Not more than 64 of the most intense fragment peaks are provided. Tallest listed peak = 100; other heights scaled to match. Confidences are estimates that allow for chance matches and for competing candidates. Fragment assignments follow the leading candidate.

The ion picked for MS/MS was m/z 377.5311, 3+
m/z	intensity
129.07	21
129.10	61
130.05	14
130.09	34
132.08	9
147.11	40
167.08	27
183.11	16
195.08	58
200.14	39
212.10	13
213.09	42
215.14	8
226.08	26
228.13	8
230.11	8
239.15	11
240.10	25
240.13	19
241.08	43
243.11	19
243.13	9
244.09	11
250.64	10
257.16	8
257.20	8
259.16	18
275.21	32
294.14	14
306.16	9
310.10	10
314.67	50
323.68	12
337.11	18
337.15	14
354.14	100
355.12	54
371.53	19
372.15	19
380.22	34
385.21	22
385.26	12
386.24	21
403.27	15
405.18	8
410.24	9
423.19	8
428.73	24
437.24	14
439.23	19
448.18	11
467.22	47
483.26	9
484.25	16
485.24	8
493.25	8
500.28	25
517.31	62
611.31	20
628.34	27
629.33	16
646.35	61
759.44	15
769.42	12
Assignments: 147.11 is y_1, 275.21 is y_2, 403.27 is y_3, 517.31 is y_4, 259.16 is y_4 2+, 646.35 is y_5, 323.68 is y_5 2+, 759.44 is y_6, 380.22 is y_6 2+, 437.24 is y_7 2+, 372.15 is b_3, 485.24 is b_4, 129.10 is y_1-H2O, 130.09 is y_1-NH3, 257.20 is y_2-H2O, 385.26 is y_3-H2O, 386.24 is y_3-NH3, 500.28 is y_4-NH3, 250.64 is y_4-NH3 2+, 628.34 is y_5-H2O, 629.33 is y_5-NH3, 314.67 is y_5-H2O 2+, 428.73 is y_7-NH3 2+, 493.25 is y_8-NH3 2+, 240.10 is b_2-H2O, 241.08 is b_2-NH3, 354.14 is b_3-H2O, 355.12 is b_3-NH3, 467.22 is b_4-H2O, 230.11 is a_2, 371.53 is precursor-H2O 3+, 200.14 is internal NL-CO, 215.14 is internal LE-CO, 226.08 is internal EN-H2O, 228.13 is internal NL, 243.11 is internal NQ, 243.13 is internal LE, 244.09 is internal EN, 257.16 is internal QK
Best candidate: QENLENQKK [99%]
Elemental formula: C46H79N15O18
Theoretical neutral mass: 1129.5728 Da
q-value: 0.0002
Source protein: Kinesin-like protein (LOC113504608, A0A7E5WR31)
Residues the ladder does not order: Q1-E2

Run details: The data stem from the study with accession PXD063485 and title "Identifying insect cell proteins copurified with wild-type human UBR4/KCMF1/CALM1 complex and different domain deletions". The sample under study is from Trichoplusia ni. Cleaved with trypsin. Fragmentation: HCD; instrument: Orbitrap Exploris 480.